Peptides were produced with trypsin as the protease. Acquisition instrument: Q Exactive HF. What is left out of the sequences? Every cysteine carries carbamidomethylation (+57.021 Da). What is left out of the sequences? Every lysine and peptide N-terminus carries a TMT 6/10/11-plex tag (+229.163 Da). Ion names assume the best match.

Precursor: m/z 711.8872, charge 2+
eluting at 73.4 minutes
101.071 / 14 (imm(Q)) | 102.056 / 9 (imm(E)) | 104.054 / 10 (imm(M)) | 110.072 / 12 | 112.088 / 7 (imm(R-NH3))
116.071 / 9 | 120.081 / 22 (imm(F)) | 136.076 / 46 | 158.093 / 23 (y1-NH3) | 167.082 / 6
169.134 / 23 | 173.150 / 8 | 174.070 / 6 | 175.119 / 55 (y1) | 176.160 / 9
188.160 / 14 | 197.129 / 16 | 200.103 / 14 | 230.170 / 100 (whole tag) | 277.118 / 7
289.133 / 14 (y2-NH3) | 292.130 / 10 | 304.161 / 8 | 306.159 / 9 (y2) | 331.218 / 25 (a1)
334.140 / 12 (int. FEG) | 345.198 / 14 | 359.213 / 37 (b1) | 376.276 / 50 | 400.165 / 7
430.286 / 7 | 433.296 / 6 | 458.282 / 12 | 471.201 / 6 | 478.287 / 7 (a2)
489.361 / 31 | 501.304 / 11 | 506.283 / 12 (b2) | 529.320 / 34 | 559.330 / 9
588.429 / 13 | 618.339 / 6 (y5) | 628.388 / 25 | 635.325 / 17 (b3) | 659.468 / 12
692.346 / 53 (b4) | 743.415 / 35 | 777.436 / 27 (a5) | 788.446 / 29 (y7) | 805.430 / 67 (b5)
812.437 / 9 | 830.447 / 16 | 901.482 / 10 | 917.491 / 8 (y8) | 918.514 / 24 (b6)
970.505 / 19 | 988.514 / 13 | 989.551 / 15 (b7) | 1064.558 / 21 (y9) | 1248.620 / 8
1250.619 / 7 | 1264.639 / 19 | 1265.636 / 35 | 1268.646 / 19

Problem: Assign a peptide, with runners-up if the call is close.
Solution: EFEGLLAQMR
Conf.: 99%
Probably co-isolated: DLAVDSASPVYQAVIK (3+), giving 376.28 y1; 458.28 b2; 489.36 y2; 529.32 b3; 588.43 y3; 628.39 b4; 659.47 y4; 743.42 b5; 830.45 b6; 901.48 b7; 988.51 b8